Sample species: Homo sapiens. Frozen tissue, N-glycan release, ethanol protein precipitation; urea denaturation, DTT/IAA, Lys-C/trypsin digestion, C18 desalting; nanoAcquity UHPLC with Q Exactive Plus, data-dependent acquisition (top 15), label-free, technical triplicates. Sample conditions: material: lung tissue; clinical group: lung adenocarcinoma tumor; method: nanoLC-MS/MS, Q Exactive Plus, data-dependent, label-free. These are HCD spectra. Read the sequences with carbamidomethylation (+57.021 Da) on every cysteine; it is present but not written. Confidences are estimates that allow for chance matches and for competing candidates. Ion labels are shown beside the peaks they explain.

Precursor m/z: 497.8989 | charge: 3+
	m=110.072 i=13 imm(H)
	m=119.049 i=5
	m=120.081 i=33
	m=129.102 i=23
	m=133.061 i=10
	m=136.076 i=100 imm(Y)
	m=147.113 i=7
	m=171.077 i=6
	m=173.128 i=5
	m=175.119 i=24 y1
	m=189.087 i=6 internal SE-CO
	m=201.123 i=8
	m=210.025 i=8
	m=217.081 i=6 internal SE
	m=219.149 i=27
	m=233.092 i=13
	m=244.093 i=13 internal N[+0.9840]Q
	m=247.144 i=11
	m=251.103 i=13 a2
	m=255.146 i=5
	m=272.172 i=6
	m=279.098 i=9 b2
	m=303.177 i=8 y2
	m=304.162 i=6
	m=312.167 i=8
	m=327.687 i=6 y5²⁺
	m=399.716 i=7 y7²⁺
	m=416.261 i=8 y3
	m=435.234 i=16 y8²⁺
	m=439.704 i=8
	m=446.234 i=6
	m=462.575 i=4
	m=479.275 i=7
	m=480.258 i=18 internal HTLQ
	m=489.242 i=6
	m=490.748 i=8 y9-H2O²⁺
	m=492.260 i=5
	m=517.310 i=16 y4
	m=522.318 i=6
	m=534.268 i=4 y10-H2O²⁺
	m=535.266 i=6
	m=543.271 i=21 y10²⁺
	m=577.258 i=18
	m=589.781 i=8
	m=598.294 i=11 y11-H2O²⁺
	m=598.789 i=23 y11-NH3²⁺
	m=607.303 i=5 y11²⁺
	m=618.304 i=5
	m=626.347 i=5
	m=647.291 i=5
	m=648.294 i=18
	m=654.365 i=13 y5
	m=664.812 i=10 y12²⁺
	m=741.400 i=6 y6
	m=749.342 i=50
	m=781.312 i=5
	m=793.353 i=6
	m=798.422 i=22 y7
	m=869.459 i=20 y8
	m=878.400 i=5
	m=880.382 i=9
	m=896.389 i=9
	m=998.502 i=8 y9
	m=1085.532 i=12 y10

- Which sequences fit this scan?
  YN[+0.9840]QSEAGSHTLQR
ID confidence: secure

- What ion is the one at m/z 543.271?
  m/z 543.271 corresponds to y10²⁺, i.e. the last 10 residues (SEAGSHTLQR), charge 2+.

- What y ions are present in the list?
  y1, y2, y3, y4, y5, y6, y7, y8, y9, y10, y11 and y12.

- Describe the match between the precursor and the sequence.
  The theoretical value, m/z 497.8989, yields a relative error of -0.1 ppm.